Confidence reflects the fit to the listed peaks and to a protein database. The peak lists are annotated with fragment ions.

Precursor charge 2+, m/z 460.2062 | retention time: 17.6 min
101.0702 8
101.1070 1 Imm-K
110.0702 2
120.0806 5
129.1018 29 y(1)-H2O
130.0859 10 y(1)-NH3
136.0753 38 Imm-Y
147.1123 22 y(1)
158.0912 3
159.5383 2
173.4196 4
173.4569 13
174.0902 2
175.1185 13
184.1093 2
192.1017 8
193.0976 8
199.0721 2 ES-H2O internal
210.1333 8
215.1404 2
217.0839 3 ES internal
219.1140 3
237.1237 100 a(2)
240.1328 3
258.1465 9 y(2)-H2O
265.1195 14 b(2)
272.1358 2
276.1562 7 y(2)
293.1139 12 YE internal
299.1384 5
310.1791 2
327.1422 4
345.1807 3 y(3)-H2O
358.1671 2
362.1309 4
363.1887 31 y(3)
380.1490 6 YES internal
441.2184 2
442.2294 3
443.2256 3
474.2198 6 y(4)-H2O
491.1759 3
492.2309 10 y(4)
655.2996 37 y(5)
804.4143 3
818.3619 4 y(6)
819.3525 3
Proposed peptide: TYYESEK (firm)
Formula: C41H58N8O16
Calculated mass: 918.3971 Da
Explained intensity: 74%
Bond coverage: 6 of 6
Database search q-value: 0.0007
Protein match: MORN repeat protein (HMPREF0397_0361, D5RAX6)

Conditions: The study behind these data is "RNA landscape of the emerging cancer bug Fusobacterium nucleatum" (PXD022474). Sample organism: Fusobacterium nucleatum subsp. nucleatum ATCC 23726. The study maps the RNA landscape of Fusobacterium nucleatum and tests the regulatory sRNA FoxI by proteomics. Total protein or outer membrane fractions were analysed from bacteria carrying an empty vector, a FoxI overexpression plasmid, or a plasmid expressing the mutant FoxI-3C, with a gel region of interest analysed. Experimental condition: strain: ATCC 23726. The proteins underwent trypsin digestion. The instrument was Orbitrap Fusion, and the fragmentation method was HCD.